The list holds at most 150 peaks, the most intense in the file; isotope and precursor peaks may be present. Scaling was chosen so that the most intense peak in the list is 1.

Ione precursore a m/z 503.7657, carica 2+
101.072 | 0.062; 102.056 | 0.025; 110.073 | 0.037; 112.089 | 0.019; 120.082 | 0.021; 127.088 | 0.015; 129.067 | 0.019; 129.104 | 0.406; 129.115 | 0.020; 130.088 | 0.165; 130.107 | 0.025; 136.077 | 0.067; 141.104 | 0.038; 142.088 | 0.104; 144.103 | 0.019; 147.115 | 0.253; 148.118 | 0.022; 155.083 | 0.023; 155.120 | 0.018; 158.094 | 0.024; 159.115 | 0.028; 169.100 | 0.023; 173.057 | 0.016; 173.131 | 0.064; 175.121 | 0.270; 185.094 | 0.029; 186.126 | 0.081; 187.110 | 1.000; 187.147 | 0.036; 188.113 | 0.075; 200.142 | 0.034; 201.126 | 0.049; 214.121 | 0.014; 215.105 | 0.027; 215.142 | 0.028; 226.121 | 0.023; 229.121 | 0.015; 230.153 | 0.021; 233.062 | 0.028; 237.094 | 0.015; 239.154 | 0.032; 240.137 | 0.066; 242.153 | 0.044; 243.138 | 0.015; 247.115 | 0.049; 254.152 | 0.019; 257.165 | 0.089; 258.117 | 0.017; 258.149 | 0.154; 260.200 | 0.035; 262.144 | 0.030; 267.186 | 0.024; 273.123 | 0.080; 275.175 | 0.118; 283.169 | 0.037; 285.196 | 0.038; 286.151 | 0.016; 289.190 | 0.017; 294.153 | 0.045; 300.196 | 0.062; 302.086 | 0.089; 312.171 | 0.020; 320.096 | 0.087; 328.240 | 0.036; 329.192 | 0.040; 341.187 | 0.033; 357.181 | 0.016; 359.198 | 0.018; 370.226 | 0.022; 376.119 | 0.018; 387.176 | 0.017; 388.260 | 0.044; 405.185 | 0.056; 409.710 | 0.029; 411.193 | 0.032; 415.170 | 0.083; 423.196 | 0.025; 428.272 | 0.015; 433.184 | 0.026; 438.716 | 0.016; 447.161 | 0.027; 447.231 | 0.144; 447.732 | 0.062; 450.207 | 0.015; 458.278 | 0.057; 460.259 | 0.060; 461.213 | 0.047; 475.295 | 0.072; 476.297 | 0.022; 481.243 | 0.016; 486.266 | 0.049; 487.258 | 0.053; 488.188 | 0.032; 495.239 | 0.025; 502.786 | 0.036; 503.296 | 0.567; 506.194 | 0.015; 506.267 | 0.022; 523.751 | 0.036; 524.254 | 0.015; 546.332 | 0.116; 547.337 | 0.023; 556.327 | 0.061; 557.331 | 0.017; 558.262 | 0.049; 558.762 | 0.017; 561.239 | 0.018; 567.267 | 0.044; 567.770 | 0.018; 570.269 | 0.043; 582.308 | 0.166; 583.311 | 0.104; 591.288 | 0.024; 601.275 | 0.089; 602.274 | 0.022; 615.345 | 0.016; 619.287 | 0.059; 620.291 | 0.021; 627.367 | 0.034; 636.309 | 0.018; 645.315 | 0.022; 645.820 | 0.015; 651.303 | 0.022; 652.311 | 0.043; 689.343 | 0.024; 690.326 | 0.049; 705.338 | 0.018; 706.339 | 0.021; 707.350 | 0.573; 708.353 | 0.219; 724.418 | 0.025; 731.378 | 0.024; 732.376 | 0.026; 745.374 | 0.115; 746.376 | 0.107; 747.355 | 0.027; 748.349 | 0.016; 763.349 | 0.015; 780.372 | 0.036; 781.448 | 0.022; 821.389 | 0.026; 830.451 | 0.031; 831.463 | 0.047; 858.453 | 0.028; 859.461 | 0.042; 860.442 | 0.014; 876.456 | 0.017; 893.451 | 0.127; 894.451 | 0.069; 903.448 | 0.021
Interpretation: LK(+58.01)C(+58.01)ASIQK
Match probability: 50%
Could also be: LK(+58.01)C(+58.01)ASLQK - 25%
I/L variants: identical fragment masses.
Measured neutral mass: 1005.517 Da
Peaks accounted for (best match):
* 147.115 = y1
* 275.175 = y2
* 388.260 = y3
* 475.295 = y4
* 546.332 = y5
* 707.350 = y6
* 893.451 = y7
* 447.231 = y7²⁺
* 300.196 = b2
* 461.213 = b3
* 619.287 = b5
* 732.376 = b6
* 129.104 = y1-H2O
* 130.088 = y1-NH3
* 257.165 = y2-H2O
* 258.149 = y2-NH3
* 689.343 = y6-H2O
* 690.326 = y6-NH3
* 438.716 = y7-NH3²⁺
* 283.169 = b2-NH3
* 258.117 = b4-NH3²⁺
* 601.275 = b5-H2O
* 591.288 = a5
* 302.086 = int(C(+58.01)AS-H2O)
* 320.096 = int(C(+58.01)AS)
* 433.184 = int(C(+58.01)ASI)
* 101.072 = imm Q
* 130.107 = y1-H2O+i
* 148.118 = y1+i
* 447.732 = y7²⁺+i
* 476.297 = y4+i
* 547.337 = y5+i
* 602.274 = b5-H2O+i
* 620.291 = b5+i
* 708.353 = y6+i
* 894.451 = y7+i

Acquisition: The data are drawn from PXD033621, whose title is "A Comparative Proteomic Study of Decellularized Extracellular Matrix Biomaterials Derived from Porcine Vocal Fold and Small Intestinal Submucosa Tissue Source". Sample from Sus scrofa. The study compares the proteomes of decellularized extracellular matrix (dECM) biomaterials from two porcine tissue sources. Native vocal fold tissue, vocal fold dECM, and a commercial small intestinal submucosa dECM were each analysed in six runs. Sample conditions: material: small intestinal submucosa; treatment: decellularized (commercial). The digestion used trypsin. The spectra were recorded on Orbitrap Fusion.